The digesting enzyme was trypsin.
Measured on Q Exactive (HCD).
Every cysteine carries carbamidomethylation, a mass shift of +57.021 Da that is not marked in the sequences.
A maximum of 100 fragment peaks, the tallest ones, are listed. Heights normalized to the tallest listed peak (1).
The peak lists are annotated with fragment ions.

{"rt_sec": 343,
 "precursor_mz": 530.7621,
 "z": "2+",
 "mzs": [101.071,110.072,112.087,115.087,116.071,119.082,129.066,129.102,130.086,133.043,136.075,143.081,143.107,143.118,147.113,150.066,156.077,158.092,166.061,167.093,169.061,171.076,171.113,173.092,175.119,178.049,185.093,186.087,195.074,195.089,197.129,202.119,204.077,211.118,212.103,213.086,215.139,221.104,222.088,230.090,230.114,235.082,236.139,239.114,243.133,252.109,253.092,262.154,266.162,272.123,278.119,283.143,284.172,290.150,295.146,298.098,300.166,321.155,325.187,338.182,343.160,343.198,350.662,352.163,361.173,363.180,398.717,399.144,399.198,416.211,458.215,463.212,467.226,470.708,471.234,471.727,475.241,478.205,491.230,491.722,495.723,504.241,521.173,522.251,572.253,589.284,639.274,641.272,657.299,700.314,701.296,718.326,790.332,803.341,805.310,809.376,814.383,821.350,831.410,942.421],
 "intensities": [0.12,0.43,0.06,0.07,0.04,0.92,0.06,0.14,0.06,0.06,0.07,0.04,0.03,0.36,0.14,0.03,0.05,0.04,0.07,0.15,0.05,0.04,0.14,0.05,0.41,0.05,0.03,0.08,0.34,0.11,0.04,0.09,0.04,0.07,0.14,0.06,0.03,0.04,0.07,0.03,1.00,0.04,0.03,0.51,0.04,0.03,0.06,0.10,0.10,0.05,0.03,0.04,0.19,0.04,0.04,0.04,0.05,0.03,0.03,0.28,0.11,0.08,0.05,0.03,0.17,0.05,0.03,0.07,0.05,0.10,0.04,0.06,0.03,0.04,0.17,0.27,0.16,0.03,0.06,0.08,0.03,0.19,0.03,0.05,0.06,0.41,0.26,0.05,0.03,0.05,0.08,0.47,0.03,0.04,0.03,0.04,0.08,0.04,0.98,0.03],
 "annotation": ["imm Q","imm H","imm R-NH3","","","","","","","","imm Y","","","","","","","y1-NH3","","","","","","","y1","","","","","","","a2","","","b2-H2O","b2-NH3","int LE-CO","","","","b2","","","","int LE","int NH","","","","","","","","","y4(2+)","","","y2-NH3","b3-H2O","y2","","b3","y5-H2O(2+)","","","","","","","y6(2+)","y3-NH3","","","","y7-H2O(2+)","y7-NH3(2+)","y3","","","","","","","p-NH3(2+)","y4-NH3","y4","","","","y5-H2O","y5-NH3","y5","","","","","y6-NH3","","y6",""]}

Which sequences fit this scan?
TQLENHYR 0.99

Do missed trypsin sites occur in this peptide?
None present.